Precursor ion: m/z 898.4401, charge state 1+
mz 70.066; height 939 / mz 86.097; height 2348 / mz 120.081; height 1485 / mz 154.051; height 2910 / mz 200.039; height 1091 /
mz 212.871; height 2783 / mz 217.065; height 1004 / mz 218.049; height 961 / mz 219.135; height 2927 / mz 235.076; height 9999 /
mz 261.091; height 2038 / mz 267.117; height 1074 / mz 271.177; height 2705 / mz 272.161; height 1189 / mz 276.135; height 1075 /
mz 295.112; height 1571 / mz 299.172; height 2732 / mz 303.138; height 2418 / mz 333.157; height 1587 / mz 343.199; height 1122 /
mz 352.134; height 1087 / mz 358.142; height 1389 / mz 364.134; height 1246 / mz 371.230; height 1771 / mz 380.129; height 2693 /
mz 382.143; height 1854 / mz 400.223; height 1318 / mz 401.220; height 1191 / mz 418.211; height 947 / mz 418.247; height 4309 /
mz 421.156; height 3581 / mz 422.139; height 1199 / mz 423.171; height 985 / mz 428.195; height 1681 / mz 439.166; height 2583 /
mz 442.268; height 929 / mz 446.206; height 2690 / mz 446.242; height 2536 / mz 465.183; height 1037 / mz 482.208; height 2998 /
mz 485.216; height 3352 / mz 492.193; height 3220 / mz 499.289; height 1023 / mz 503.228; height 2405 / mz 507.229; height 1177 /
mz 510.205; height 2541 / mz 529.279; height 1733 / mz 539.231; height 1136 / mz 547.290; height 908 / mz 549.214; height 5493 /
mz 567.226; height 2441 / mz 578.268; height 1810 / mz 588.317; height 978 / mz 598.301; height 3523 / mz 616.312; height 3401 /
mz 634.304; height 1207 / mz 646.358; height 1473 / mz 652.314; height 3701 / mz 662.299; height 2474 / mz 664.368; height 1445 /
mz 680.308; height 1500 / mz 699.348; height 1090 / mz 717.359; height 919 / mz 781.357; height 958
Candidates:
1. SM[+15.9949]FGAGLTV [0.99]
Modified residues: oxidation on M2; Elemental formula: C39H63N9O13S; Calculated mass: 897.4266 Da; Matched intensity: 58%; Cleavages seen: 7 of 8; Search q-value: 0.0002; Protein match: V-type proton ATPase 21 kDa proteolipid subunit c'' (ATP6V0B, Q99437); Protein's organism: Homo sapiens
Labelled peaks:
86.097 imm. L/I
120.081 imm. F
219.135 y2
235.076 b2
272.161 int. GLT
276.135 int. FGA
299.172 int. GAGL
333.157 int. FGAG
343.199 int. AGLT
352.134 int. M[+15.9949]FG
371.230 y4-H2O
382.143 b3
421.156 b4-H2O
423.171 int. M[+15.9949]FGA
439.166 b4
442.268 y5-H2O
446.206 b5-CH4SO
482.208 a5
492.193 b5-H2O
499.289 y6-H2O
503.228 b6-CH4SO
510.205 b5
539.231 a6
549.214 b6-H2O
567.226 b6
616.312 b7-CH4SO
646.358 y7-H2O
652.314 a7
662.299 b7-H2O
664.368 y7
680.308 b7
717.359 b8-CH4SO
781.357 b8

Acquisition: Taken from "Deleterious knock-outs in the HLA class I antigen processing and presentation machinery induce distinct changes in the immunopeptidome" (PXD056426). Material from Homo sapiens was analysed. Sample details: strain: HAP1; material: cultured cells; extract: HLA class I immunopeptides (W6/32 immunoprecipitation). Data were acquired on peptides that had not been treated with a protease. The fragmentation method was HCD, and the measurements were made on Q Exactive HF.